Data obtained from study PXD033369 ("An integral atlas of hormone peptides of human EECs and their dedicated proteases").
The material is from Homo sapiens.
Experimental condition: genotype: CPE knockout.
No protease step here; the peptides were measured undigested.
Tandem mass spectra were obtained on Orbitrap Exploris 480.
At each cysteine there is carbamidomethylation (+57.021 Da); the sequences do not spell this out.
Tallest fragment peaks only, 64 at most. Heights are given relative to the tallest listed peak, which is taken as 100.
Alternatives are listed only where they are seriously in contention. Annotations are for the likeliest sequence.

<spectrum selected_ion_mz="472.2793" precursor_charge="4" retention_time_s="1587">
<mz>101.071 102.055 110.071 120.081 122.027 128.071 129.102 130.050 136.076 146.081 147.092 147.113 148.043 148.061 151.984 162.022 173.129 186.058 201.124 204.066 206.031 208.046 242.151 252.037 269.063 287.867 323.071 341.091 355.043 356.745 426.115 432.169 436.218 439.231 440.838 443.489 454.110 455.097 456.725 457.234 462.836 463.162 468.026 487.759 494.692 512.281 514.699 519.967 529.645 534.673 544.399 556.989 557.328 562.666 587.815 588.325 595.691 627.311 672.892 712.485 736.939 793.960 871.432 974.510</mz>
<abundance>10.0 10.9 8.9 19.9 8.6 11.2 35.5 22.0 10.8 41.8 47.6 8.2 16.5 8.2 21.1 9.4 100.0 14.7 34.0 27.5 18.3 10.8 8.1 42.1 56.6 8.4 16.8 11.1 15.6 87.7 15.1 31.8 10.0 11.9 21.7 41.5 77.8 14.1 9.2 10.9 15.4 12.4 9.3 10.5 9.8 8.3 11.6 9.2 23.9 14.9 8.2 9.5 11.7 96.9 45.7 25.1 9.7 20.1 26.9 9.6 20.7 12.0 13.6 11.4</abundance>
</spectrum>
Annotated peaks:
- a2, 173.129
- y14 3+, 562.666
- y6 2+, 356.745
- b10 2+, 587.815
- y1-H2O, 129.102
- b2, 201.124
- y11 2+, 672.892
- y13 3+, 529.645
- y12 2+, 736.939
- Imm-F, 120.081
- y13 2+, 793.960
- y9-NH3 2+, 557.328
- y15 3+, 595.691
- y6, 712.485
- prec-NH3 4+, 468.026
- y1, 147.113
- y4, 544.399
Peptide call: TVVNKDVFRDPALKRK
Reliability: confident, 99%
Chemical formula: C84H144N26O23
Monoisotopic mass: 1885.0898 Da
Mass error: -0.9 ppm
Explained intensity: 39%
Cleavages seen: 8 of 15
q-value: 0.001
Residues the ladder does not order: D6-D10, P11-A12, L13-R15